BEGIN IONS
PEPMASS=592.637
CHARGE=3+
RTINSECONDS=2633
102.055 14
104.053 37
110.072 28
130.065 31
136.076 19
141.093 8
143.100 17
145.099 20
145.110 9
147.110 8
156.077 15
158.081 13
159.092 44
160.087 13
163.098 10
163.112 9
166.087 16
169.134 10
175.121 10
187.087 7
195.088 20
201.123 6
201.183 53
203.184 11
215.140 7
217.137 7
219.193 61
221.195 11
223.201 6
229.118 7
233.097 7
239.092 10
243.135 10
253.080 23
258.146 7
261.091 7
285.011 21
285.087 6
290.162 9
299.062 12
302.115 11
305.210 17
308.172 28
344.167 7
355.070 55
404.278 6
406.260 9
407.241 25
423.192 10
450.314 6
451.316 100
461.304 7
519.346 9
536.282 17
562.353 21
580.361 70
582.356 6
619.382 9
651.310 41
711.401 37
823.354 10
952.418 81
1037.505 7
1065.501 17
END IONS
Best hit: HGIVEDWDLMEK(itraq8)
Confidence: 99%
Calculated mass: 1774.8867 Da | Backbone bonds with an ion: 9 of 11 | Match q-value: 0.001
Matched peaks: y(1)+ at 451.316, y(2)+ at 580.361, y(3)+ at 711.401, b(2)+ at 195.088, b(3)+ at 308.172, b(4)+ at 407.241, b(5)+ at 536.282, b(6)+ at 651.310, b(8)+ at 952.418, b(9)+ at 1065.501, y(2)-H2O+ at 562.353, b(3)-H2O+ at 290.162, a(9)+ at 1037.505, int VE-CO at 201.123, int VE at 229.118, int ME-CO at 233.097, int ME at 261.091, int DW at 302.115, Imm-E at 102.055, Imm-M at 104.053, Imm-H at 110.072, Imm-W at 159.092

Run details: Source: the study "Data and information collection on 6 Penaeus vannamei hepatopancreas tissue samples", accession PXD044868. In terms of species, the sample is from Penaeus vannamei. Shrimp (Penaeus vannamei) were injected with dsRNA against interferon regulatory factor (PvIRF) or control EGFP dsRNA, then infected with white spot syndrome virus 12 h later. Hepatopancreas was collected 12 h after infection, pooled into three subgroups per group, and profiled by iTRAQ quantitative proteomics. The sample: material: hepatopancreas; treatment: white spot syndrome virus infection; time: 12 h post infection. The proteins underwent trypsin digestion. The mass spectrometer used for acquisition was Q Exactive HF.